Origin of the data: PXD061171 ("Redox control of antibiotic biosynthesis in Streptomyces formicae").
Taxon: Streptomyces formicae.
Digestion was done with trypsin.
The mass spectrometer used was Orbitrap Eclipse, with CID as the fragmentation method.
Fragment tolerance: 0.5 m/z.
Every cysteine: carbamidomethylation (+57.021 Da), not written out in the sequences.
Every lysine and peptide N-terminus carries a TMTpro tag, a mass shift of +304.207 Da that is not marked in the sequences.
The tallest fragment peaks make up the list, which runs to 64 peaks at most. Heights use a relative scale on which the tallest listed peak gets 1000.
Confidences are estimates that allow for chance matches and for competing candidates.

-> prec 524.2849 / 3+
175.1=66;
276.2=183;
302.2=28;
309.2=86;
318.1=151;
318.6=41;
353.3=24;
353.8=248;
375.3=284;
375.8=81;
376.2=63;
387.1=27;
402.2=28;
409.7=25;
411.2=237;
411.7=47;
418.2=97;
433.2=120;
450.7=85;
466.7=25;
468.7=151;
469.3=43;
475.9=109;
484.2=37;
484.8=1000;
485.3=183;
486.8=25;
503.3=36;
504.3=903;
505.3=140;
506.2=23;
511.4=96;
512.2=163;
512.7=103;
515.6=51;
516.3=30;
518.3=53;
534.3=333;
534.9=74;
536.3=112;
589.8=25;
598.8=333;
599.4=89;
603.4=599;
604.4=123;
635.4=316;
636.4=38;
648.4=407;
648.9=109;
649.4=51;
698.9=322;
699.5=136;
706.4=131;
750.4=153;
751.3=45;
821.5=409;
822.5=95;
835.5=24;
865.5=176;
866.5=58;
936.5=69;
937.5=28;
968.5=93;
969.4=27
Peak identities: 175.1 = y1 +R, 276.2 = y2 +T, 375.3 = y3 +V, 504.3 = y4 +E, 603.4 = y5 +V, 302.2 = y5²⁺, 750.4 = y6 +F, 375.8 = y6²⁺, 865.5 = y7 +D, 433.2 = y7²⁺, 936.5 = y8 +A, 468.7 = y8²⁺, 536.3 = b3 +GSS, 635.4 = b4 +V, 706.4 = b5 +A, 353.8 = b5²⁺, 821.5 = b6 +D, 411.2 = b6²⁺, 968.5 = b7 +F, 484.8 = b7²⁺, 534.3 = b8²⁺ +V, 598.8 = b9²⁺ +E, 648.4 = b10²⁺ +V, 698.9 = b11²⁺ +T, 475.9 = b7-H2O²⁺, 589.8 = b9-H2O²⁺, 505.3 = y4 iso1, 604.4 = y5 iso1, 636.4 = b4 iso1, 751.3 = y6 iso1, 822.5 = b6 iso1, 866.5 = y7 iso1, 937.5 = y8 iso1, 969.4 = b7 iso1
Matches:
1. GSSVADFVEVTR 0.99
Explained intensity: 79%
Bond coverage: 9 of 11
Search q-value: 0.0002
From protein: Large ribosomal subunit protein uL2 (rplB, A0A291QE81)
Species: Streptomyces formicae
Stretches of unproven order: G1-S3